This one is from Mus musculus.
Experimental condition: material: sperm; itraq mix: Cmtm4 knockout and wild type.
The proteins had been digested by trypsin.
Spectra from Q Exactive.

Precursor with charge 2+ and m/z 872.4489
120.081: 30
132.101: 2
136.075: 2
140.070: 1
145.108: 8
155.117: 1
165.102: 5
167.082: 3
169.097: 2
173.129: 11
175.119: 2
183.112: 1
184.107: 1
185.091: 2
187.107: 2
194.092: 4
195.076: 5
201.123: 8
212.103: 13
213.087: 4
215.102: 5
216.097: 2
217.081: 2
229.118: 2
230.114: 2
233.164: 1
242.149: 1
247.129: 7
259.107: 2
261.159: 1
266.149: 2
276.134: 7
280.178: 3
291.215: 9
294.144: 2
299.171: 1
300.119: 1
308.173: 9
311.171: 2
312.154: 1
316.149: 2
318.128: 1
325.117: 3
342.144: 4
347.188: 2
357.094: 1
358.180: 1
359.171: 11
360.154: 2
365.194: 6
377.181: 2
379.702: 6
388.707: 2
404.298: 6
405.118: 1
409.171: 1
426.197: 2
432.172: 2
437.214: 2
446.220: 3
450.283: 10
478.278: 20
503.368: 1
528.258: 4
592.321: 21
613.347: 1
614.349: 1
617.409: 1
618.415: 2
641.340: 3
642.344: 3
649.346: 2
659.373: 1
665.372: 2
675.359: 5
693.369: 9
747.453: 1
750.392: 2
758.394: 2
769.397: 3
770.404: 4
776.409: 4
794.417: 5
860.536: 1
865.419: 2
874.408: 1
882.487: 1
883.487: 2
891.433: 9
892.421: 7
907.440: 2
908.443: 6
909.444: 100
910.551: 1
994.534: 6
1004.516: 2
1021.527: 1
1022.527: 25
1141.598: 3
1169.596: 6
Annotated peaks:
y1 132.10
y2 247.13
b1 308.17
b2 365.19
b3 478.28
b4 592.32
b5 693.37
b6 794.42
b7 909.44
b8 1022.53
b9 1169.60
y2-H2O 229.12
b5-H2O 675.36
b6-H2O 776.41
b7-H2O 891.43
b7-NH3 892.42
b8-H2O 1004.52
a1 280.18
a3 450.28
a5 665.37
a8 994.53
a9 1141.60
int TV-CO 173.13
int TV-H2O 183.11
int VD-CO 187.11
int TV 201.12
int QT-H2O 212.10
int VD 215.10
int NT 216.10
int TD 217.08
int QT 230.11
int IF-CO 233.16
int IF 261.16
int FQ 276.13
int TTD-H2O 300.12
int TVD 316.15
int TTD 318.13
int FQT-H2O 359.17
int FQT 377.18
int NTTD 432.17
Imm-F 120.08
Imm-Y 136.08
cleaved tag 145.11
Suggested sequence: (+144.10)-YGINTTDIFQTVDL (0.99)
Modifications: an iTRAQ 4-plex tag on the N-terminus
Matched intensity: 73%
Bonds covered: 11 of 13
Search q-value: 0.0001
Protein's organism: Mus musculus
Neutral mass: 1742.883 Da
Stretches of unproven order: Q10-V12